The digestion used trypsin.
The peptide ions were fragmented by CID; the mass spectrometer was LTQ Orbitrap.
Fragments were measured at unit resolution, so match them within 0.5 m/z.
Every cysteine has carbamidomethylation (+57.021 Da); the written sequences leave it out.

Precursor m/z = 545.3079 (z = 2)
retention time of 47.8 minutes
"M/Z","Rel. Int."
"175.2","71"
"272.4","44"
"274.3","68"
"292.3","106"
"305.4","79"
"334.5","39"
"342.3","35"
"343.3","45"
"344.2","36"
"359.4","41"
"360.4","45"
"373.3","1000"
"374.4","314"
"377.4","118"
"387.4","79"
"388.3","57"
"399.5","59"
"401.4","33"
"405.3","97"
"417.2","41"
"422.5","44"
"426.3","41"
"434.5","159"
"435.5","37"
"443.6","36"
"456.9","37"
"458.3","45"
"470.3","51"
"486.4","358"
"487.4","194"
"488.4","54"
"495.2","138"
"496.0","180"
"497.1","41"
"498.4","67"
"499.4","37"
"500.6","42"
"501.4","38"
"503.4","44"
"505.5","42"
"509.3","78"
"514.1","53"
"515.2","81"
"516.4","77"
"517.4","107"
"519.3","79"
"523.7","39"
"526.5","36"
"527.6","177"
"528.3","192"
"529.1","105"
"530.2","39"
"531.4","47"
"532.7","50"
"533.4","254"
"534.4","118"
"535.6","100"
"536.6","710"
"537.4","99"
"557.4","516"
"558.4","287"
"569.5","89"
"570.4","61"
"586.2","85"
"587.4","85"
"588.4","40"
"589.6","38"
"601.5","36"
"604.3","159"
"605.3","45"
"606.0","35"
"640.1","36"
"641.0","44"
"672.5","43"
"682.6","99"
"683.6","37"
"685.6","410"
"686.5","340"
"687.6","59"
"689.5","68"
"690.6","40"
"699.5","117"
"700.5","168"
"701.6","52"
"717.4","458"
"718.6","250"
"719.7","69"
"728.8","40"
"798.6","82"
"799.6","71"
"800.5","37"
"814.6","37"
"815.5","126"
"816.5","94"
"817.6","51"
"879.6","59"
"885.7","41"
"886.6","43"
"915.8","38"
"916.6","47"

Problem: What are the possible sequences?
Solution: FGSLQALPTR, 99%

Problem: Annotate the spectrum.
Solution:
mz,ion
373.3,y3
536.6,precursor-H2O²⁺
557.4,y5
717.4,b7
685.6,y6
486.4,y4
374.4,y3 13C
533.4,b5
718.6,b7 13C
700.5,b7-NH3
604.3,b6
434.5,y8-H2O²⁺
534.4,b5 13C
377.4,a4
699.5,b7-H2O
292.3,b3
405.3,b4
587.4,b6-NH3
798.6,y7
387.4,b4-H2O
175.2,y1
274.3,b3-H2O
701.6,b7-NH3 13C
605.3,b6 13C
885.7,y8
588.4,b6-NH3 13C
814.6,b8